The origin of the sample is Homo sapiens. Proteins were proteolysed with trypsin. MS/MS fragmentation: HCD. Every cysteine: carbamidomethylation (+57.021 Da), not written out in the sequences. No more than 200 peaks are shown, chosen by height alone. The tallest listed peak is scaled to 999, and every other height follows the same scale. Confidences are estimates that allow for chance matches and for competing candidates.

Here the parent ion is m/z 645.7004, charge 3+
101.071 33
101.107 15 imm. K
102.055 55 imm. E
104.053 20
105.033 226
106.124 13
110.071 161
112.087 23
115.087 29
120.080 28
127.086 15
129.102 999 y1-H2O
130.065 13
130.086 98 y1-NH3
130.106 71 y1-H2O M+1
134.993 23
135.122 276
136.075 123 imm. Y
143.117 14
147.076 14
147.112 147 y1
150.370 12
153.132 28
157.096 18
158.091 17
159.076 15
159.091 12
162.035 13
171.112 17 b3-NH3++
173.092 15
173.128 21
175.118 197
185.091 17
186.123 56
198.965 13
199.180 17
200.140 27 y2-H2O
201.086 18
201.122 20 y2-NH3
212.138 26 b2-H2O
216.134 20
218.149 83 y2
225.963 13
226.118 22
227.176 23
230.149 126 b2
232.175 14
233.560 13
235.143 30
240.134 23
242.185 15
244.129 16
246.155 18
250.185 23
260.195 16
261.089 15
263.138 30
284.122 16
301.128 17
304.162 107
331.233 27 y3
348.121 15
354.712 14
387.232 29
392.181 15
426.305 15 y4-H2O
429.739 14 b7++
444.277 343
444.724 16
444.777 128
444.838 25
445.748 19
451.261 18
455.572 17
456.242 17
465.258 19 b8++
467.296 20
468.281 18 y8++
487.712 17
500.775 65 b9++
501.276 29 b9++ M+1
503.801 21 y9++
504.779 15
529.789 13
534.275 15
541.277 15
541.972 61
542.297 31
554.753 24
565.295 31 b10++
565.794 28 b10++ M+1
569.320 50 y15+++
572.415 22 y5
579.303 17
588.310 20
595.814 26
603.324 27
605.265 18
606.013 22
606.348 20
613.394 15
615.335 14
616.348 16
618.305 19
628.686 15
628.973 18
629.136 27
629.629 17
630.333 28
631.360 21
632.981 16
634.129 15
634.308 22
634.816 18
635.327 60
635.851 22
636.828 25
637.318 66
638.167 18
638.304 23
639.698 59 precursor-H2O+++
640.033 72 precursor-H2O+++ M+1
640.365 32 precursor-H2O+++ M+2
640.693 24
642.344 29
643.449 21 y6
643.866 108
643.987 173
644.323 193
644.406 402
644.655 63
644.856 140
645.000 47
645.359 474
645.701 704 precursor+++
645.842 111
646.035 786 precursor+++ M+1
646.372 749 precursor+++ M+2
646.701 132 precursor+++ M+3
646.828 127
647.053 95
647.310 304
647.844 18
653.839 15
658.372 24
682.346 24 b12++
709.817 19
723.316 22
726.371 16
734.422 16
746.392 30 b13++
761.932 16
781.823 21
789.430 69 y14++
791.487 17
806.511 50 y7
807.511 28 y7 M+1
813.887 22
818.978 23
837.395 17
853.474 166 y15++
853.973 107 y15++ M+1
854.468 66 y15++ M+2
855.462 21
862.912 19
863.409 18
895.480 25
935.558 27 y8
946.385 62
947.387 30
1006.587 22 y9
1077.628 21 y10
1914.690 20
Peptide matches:
#1 TKKNKEEAAEYAKLLAK: very high, 99%
Modifications: none
Chemical formula: C86H147N23O27
Calculated monoisotopic mass: 1934.0837 Da
Error: -2.2 ppm
Cleavages seen: 12 of 16
Neutral mass: 1934.079 Da
Stretches of unproven order: T1-K2, N4-E7